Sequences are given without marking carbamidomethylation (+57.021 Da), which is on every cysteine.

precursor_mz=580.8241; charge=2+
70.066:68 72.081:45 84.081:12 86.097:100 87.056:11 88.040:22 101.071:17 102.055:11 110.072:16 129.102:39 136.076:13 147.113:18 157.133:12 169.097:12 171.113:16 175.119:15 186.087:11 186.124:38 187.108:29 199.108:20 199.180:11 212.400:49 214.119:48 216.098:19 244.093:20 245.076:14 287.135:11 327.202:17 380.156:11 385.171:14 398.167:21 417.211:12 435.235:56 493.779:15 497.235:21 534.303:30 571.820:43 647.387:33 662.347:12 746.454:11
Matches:
- QGTQVIVPYR (confidence 0.99)
Chemical formula: C52H85N15O15
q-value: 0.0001
From protein: NADH dehydrogenase (Ubiquinone) 1 alpha subcomplex 9 (CNAG_00978, J9VRC3)
Location: 83-92
Protein's organism: Cryptococcus neoformans
Precursor neutral mass: 1159.634 Da
Residues whose order the peaks leave open: Q1-G2, P8-Y9
Fragment assignments:
70.066 68 imm(P)
72.081 45 imm(V)
84.081 12 ?
86.097 100 imm(L/I)
87.056 11 ?
88.040 22 ?
101.071 17 a1
102.055 11 ?
110.072 16 ?
129.102 39 ?
136.076 13 imm(Y)
147.113 18 ?
157.133 12 ?
169.097 12 ?
171.113 16 ?
175.119 15 y1
186.087 11 b2
186.124 38 ?
187.108 29 ?
199.108 20 ?
199.180 11 ?
212.400 49 ?
214.119 48 ?
216.098 19 ?
244.093 20 ?
245.076 14 ?
287.135 11 b3
327.202 17 ?
380.156 11 ?
385.171 14 ?
398.167 21 b4-NH3
417.211 12 ?
435.235 56 y3
493.779 15 ?
497.235 21 b5-NH3
534.303 30 y4
571.820 43 prec-H2O++
647.387 33 y5
662.347 12 ?
746.454 11 y6

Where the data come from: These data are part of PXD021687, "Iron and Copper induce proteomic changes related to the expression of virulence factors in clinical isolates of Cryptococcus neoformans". The analysed material came from Cryptococcus neoformans VNI. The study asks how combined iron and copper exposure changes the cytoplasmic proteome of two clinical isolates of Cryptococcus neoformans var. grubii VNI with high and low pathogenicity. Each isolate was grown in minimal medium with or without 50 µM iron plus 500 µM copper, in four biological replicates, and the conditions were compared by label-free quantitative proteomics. Sample details: strain: clinical isolate 2807 (VNI); material: cytoplasmic protein extract of yeast cells; medium: minimal medium. Cleavage enzyme: trypsin. These spectra were measured on Q Exactive HF.